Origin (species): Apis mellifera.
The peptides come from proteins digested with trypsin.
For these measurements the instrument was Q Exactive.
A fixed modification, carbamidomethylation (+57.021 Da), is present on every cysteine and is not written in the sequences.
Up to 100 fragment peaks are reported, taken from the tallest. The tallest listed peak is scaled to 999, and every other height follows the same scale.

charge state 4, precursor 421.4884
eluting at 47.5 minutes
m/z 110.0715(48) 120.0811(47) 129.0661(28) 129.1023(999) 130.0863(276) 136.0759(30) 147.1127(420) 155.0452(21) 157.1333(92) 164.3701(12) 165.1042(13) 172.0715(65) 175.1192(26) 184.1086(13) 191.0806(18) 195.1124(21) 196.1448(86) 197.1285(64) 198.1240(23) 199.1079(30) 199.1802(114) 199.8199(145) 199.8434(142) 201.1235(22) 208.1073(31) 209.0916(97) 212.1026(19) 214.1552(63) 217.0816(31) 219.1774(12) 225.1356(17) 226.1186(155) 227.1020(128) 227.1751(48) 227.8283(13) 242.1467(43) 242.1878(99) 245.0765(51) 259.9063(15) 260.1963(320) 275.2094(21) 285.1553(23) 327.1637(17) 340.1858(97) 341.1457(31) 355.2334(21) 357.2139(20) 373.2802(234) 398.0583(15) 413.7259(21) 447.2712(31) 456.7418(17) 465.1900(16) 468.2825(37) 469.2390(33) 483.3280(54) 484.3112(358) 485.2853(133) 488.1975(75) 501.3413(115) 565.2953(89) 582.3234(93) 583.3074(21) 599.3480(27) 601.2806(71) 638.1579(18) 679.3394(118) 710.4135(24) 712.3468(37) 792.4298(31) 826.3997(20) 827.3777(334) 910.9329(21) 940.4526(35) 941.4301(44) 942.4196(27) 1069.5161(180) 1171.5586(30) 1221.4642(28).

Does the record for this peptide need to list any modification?
The answer is no.

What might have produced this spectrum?
KNPELKDEDIQILK (confidence 99%)

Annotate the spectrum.
147.1127: y1
260.1963: y2
373.2802: y3
501.3413: y4
469.2390: b4
582.3234: b5
710.4135: b6
1069.5161: b9
129.1023: y1-H2O
130.0863: y1-NH3
242.1878: y2-H2O
483.3280: y4-H2O
484.3112: y4-NH3
225.1356: b2-H2O
226.1186: b2-NH3
565.2953: b5-NH3
340.1858: PEL internal
341.1457: NPE internal
355.2334: IQI internal
357.2139: LKD internal
468.2825: PELK internal
488.1975: KDED internal
583.3074: PELKD internal
712.3468: PELKDE internal

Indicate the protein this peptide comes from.
Uncharacterized protein LOC413056 (LOC413056, A0A7M7MY60), residues 432 to 445.

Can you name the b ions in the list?
b4, b5, b6 and b9.

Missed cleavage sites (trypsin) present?
2 found, after K1 and K6.

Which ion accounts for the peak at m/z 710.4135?
m/z: 710.4135 | Ion: b6 | Description: the first 6 residues (KNPELK), charge 1+